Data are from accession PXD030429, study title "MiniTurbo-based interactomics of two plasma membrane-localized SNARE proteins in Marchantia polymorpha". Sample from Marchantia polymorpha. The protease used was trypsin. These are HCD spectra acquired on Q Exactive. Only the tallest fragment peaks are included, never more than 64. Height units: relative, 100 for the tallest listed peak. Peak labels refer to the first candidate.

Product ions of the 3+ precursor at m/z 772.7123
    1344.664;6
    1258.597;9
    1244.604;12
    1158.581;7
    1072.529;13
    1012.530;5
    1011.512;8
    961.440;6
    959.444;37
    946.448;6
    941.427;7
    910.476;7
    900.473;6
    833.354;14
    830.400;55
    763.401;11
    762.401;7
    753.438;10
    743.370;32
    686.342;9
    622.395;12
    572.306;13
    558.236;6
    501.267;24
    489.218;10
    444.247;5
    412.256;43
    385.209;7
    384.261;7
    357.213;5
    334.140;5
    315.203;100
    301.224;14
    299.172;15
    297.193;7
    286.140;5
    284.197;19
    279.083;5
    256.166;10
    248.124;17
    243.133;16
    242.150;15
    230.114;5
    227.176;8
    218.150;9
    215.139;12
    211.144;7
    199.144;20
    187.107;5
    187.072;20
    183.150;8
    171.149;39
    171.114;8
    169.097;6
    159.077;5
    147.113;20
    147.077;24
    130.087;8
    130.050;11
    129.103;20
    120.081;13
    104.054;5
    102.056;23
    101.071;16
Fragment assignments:
ion	m/z
y1 +K	147.113
y2 +A	218.150
y3 +P	315.203
y4 +E	444.247
y5 +G	501.267
y6 +A	572.306
y7 +N	686.342
y8 +G	743.370
y9 +S	830.400
y10 +E	959.444
y11 +L	1072.529
y13 +GE	1258.597
b2 +LG	171.114
b3 +I	284.197
b4 +Q	412.256
b6 +PI	622.395
b7 +M	753.438
b8 +M[+15.9949]	900.473
b12	1244.604
y1-H2O	129.103
y1-NH3	130.087
y3-H2O	297.193
y10-H2O	941.427
a4	384.261
internal-SA	159.077
internal-PA	169.097
internal-PI-CO	183.150
internal-GE	187.072
internal-PI	211.144
internal-EL-CO	215.139
internal-IQ	242.150
internal-EL	243.133
internal-MM[+15.9949]	279.083
internal-GIQ	299.172
internal-PIMM[+15.9949]	489.218
imm(Q)	101.071
imm(E)	102.056
imm(M)	104.054
Interpretation: LGIQPIMM[+15.9949]SAGELESGNAGEPAK - 90% / LGIQPIM[+15.9949]MSAGELESGNAGEPAK - 10%
Localization is not certain.
Chemical formula: C97H162N26O35S2
Precursor error: +0.6 ppm
Intensity explained: 70%
Cleavages seen: 18 of 22
Order not fixed by the main ion series: L1-G2, P5-I6, S9-A10, G11-E12